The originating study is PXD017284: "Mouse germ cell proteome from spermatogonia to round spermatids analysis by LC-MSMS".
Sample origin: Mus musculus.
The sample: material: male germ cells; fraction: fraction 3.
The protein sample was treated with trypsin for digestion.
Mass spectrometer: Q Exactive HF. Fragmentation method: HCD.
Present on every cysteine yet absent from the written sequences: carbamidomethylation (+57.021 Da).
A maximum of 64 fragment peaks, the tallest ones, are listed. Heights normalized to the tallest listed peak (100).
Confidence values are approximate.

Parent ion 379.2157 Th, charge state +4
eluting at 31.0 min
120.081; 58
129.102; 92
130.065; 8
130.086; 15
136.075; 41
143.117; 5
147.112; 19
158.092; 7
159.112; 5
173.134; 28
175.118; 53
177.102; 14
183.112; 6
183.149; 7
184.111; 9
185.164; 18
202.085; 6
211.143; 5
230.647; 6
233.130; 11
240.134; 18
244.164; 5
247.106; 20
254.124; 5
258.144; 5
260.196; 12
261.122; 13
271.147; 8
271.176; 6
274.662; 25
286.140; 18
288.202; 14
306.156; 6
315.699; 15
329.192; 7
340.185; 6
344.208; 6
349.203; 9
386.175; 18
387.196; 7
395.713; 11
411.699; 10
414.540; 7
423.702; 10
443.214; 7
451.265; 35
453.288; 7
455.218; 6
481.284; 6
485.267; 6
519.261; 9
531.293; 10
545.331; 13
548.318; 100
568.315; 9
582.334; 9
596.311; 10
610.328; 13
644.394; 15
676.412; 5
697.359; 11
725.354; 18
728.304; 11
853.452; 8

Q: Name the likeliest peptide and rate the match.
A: IDNRPLEKPYIR
Confidence in the match: very strong, 98%

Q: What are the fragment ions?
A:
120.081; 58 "unknown"
129.102; 92 "unknown"
130.065; 8 "unknown"
130.086; 15 "unknown"
136.075; 41 "imm Y"
143.117; 5 "unknown"
147.112; 19 "unknown"
158.092; 7 "y1-NH3"
159.112; 5 "unknown"
173.134; 28 "unknown"
175.118; 53 "y1"
177.102; 14 "unknown"
183.112; 6 "unknown"
183.149; 7 "unknown"
184.111; 9 "unknown"
185.164; 18 "unknown"
202.085; 6 "unknown"
211.143; 5 "unknown"
230.647; 6 "unknown"
233.130; 11 "unknown"
240.134; 18 "unknown"
244.164; 5 "unknown"
247.106; 20 "unknown"
254.124; 5 "unknown"
258.144; 5 "unknown"
260.196; 12 "unknown"
261.122; 13 "unknown"
271.147; 8 "unknown"
271.176; 6 "y2-NH3"
274.662; 25 "y4++"
286.140; 18 "unknown"
288.202; 14 "y2"
306.156; 6 "unknown"
315.699; 15 "unknown"
329.192; 7 "unknown"
340.185; 6 "PLE internal"
344.208; 6 "unknown"
349.203; 9 "unknown"
386.175; 18 "DNR internal"
387.196; 7 "unknown"
395.713; 11 "unknown"
411.699; 10 "unknown"
414.540; 7 "unknown"
423.702; 10 "unknown"
443.214; 7 "unknown"
451.265; 35 "y3"
453.288; 7 "unknown"
455.218; 6 "unknown"
481.284; 6 "NRPL internal"
485.267; 6 "unknown"
519.261; 9 "unknown"
531.293; 10 "y4-NH3"
545.331; 13 "unknown"
548.318; 100 "y4"
568.315; 9 "a5"
582.334; 9 "unknown"
596.311; 10 "b5"
610.328; 13 "unknown"
644.394; 15 "unknown"
676.412; 5 "y5"
697.359; 11 "unknown"
725.354; 18 "unknown"
728.304; 11 "unknown"
853.452; 8 "unknown"

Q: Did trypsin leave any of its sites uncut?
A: None.

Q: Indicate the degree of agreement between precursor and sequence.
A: A theoretical m/z of 379.2176 puts the error at -5.0 ppm.

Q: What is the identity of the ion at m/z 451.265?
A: What appears at m/z 451.265 is y3, namely the last 3 residues (YIR), charge 1+.